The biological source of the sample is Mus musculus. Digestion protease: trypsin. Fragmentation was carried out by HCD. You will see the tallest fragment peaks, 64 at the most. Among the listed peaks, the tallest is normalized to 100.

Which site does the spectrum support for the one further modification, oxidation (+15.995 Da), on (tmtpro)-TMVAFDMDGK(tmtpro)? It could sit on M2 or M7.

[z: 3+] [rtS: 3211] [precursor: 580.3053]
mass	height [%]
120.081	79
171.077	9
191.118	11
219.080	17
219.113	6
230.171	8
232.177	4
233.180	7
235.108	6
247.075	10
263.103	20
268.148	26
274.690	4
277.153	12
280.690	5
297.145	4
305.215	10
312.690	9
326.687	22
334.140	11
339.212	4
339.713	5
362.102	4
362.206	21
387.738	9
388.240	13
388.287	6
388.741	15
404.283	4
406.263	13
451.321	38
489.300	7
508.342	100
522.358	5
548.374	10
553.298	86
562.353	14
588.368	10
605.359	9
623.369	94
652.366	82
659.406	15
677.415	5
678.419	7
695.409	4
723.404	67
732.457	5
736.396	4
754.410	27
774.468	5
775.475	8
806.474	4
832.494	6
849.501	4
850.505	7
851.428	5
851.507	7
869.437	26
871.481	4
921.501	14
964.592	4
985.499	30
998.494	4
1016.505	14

The modification is located at M2, i.e. (tmtpro)-TM(ox)VAFDMDGK(tmtpro). M2, not M7, is consistent with b2 at 553.298, b3 at 652.366 and b4 at 723.404.

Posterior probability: 99%
Fragment ions: 120.08 [F immonium], 191.12 [int. AF-CO], 219.08 [int. DM-CO], 219.11 [int. AF], 235.11 [int. FD-CO], 247.08 [int. DM], 263.10 [int. FD], 305.22 [whole tag], 334.14 [int. AFD], 362.10 [int. DMD], 406.26 [b1], 451.32 [y1], 489.30 [b2-CH4SO], 508.34 [y2], 553.30 [b2], 588.37 [b3-CH4SO], 605.36 [y3-H2O], 623.37 [y3], 652.37 [b3], 659.41 [b4-CH4SO], 695.41 [a4], 723.40 [b4], 736.40 [y4-H2O], 754.41 [y4], 806.47 [b5-CH4SO], 851.43 [y5-H2O], 869.44 [y5], 921.50 [b6-CH4SO], 985.50 [b6], 998.49 [y6-H2O], 1016.51 [y6]